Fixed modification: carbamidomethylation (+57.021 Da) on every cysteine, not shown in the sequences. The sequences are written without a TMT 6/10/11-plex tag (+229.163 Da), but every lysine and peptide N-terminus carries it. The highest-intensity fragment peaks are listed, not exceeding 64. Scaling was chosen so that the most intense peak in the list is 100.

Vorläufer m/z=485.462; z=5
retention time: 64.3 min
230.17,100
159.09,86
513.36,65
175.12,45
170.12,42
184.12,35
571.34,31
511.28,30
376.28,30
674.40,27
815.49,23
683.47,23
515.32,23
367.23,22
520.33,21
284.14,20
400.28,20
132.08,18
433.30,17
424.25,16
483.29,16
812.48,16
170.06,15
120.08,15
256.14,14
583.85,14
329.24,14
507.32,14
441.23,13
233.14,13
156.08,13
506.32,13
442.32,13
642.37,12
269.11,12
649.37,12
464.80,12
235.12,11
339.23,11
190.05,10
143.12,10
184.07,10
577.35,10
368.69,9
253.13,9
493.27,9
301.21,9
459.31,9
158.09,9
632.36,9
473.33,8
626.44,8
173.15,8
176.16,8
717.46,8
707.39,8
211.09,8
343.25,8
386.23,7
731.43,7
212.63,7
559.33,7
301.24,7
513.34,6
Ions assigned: {"158.09": "y(1)-NH3", "159.09": "Imm-W", "175.12": "y(1)", "184.12": "b(1)^2", "212.63": "b(2)^2", "230.17": "intact tag", "256.14": "b(3)^2", "339.23": "a(1)", "367.23": "b(1)", "368.69": "b(5)-H2O^2", "424.25": "b(2)", "464.80": "y(5)^2", "483.29": "a(3)", "493.27": "b(3)-H2O", "506.32": "y(6)-H2O^2", "511.28": "b(3)", "515.32": "y(6)^2", "571.34": "y(4)", "583.85": "y(7)^2", "649.37": "y(8)^2"}
Match: HGSWGSGLDMHTKPWIR, probability 99%
Modifications: only the fixed ones | Formula: C104[13C]8H169N29[15N]2O27S | Calculated mass: 2422.2734 Da | Intensity explained: 45% | Observed mass: 2422.274 Da | Residues the ladder does not order: W4-D9, P14-I16

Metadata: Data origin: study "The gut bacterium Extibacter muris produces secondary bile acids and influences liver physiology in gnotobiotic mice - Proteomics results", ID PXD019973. Origin (species): Mus musculus. The digesting enzyme was trypsin. The instrument was Q Exactive HF.